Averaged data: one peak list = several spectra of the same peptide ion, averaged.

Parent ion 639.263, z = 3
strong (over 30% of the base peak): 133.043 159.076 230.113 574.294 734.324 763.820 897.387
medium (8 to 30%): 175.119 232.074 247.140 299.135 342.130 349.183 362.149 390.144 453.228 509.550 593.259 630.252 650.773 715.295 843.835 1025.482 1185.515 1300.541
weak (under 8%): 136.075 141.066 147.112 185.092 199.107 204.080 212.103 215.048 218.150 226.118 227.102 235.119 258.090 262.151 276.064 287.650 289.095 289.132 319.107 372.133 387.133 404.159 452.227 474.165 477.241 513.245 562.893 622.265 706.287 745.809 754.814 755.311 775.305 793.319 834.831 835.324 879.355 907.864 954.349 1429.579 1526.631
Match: TGAC(+57.02)PEDC(+57.02)KYC(+57.02)PQSSR [near certain, 99%]
Molecular formula: C75H118N24O29S3
Explained intensity: 85%
Bond coverage: 15 of 15
Protein: Biotin synthase (bioB, P12996)
Protein positions: 50-65
Protein's organism: Escherichia coli
Residues whose order the peaks leave open: none
Interpreted peaks:
immonium C(cam): 133.043
immonium Y: 136.075
b2-H2O+: 141.066
b2+: 159.076
y1+: 175.119
PE-CO internal: 199.107
AC(+57.02)-CO internal: 204.080
b3-H2O+: 212.103
PQ internal: 226.118
PE internal: 227.102
b3+: 230.113
AC(+57.02) internal: 232.074
C(+57.02)P internal: 258.090
y2+: 262.151
DC(+57.02) internal: 276.064
y5++: 287.650
GAC(+57.02) internal: 289.095
C(+57.02)K internal: 289.132
PED internal: 342.130
y3+: 349.183
a4+: 362.149
b4-H2O+: 372.133
C(+57.02)PE internal: 387.133
b4+: 390.144
DC(+57.02)K internal: 404.159
y4+: 477.241
y8++: 513.245
y13+++: 562.893
y5+: 574.294
y9++: 593.259
PEDC(+57.02)K internal: 630.252
y10++: 650.773
y11-H2O++: 706.287
y11++: 715.295
y6+: 734.324
y12-H2O++: 754.814
y12-NH3++: 755.311
y12++: 763.820
PEDC(+57.02)KY internal: 793.319
y13-H2O++: 834.831
y13-NH3++: 835.324
y13++: 843.835
y14++: 879.355
y7+: 897.387
y15++: 907.864
y8+: 1025.482
y9+: 1185.515
y10+: 1300.541
y11+: 1429.579
y12+: 1526.631

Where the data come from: The sample was obtained from Escherichia coli. Precursor fragmentation: HCD.